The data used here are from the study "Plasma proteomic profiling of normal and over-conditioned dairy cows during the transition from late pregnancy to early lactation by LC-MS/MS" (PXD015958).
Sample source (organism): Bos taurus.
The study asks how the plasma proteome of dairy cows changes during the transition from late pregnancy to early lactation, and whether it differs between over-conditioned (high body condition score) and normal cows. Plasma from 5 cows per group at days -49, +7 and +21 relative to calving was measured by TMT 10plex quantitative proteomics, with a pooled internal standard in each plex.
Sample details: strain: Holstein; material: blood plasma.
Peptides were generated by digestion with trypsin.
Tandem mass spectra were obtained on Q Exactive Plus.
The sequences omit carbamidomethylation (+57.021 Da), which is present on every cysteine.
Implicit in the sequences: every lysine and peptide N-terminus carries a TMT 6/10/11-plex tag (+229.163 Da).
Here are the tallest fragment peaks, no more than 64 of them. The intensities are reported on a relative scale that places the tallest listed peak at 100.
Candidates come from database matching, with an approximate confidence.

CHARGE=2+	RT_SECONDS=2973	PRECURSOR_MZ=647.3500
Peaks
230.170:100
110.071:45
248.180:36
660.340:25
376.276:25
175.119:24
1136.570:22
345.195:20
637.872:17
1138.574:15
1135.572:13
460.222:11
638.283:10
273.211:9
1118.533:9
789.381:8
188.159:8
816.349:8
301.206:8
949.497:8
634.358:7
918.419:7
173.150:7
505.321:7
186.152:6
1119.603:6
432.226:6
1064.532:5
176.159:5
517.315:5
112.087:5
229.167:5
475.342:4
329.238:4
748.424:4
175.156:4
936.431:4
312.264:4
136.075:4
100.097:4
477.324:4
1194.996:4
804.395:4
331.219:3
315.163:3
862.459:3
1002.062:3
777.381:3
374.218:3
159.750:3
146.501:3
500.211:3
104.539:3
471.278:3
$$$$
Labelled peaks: 376.28 y1 +K; 505.32 y2 +E; 634.36 y3 +E; 862.46 y5 +LD; 949.50 y6 +S; 345.20 b1 +D; 432.23 b2 +S; 660.34 b4 +LD; 789.38 b5 +E; 918.42 b6 +E; 517.32 a3; 230.17 cleaved tag
Candidate: DSLDEEK
Confidence: high
Molecular formula: C49[13C]8H94N10[15N]2O21
Matched intensity: 39%
Bonds covered: 5 of 6
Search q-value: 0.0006
From protein: ferroxidase (CP, A0A3Q1NJB1)
Position in protein: 203-209